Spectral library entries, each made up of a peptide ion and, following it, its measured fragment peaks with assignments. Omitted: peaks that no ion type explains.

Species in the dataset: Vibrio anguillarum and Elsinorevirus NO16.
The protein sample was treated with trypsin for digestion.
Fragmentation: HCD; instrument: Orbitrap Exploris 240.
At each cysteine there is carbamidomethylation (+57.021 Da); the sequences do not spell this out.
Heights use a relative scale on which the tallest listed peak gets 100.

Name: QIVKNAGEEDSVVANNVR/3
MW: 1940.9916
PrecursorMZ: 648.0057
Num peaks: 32
101.071 19 a1
102.055 23 imm(E)
129.066 10 AG internal
158.093 10 y1-NH3
171.113 5 VA internal
175.119 23 y1
186.088 7 NA internal
186.124 12 NV-CO internal
187.071 7 GE internal
214.119 5 NV internal
214.154 26 a2
224.140 5 b2-H2O
228.170 5 VK internal
242.150 9 b2
245.077 7 ED internal
258.110 5 AGE internal
323.209 6 b3-H2O
371.203 5 y3-NH3
388.229 5 y3
476.249 5 b9-H2O 2+
502.274 23 y4
533.765 10 b10-H2O 2+
566.336 5 b5-NH3
573.311 72 y5
577.278 8 b11-H2O 2+
655.348 5 y6-NH3
672.379 100 y6
771.445 16 y7
858.478 16 y8
973.502 12 y9
1067.511 5 b10-NH3
1153.533 5 b11-H2O
Confidence: near certain

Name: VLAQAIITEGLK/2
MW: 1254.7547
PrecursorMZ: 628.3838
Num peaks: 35
101.071 14 imm(Q)
129.102 10 y1-H2O
130.086 4 y1-NH3
147.113 14 y1
157.133 10 LA-CO internal
172.109 4 AQ-CO internal
185.129 9 LA internal
185.165 100 a2
197.129 13 IT-H2O internal
200.103 33 AQ internal
213.160 68 b2
215.139 3 IT internal
260.198 4 y2
271.140 24 AQA internal
284.196 12 b3
288.118 8 TEG internal
298.214 3 AII internal
313.187 15 LAQ internal
317.219 23 y3
384.222 14 LAQA internal
401.203 8 ITEG internal
428.249 5 y4-H2O
446.261 13 y4
477.783 11 y9-H2O 2+
483.295 3 b5
547.309 44 y5
660.392 37 y6
773.478 35 y7
844.513 57 y8
954.564 4 y9-H2O
955.543 17 y9-NH3
972.572 17 y9
1026.594 5 y10-NH3
1043.608 47 y10
1156.702 6 y11
Confidence: near certain

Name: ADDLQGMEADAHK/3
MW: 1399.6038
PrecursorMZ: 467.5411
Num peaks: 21
101.071 51 imm(Q)
102.055 24 imm(E)
104.053 34 imm(M)
110.071 49 imm(H)
129.102 100 y1-H2O
130.086 35 y1-NH3
147.113 65 y1
159.076 32 a2
169.061 37 b2-H2O
187.071 38 b2
266.160 16 y2-H2O
284.171 31 y2
302.098 32 b3
355.208 21 y3
470.234 12 y4
484.715 11 y9-H2O 2+
541.272 22 y5
652.306 13 y6-H2O
670.315 25 y6
858.374 38 y8
969.412 16 y9-NH3
Confidence: near certain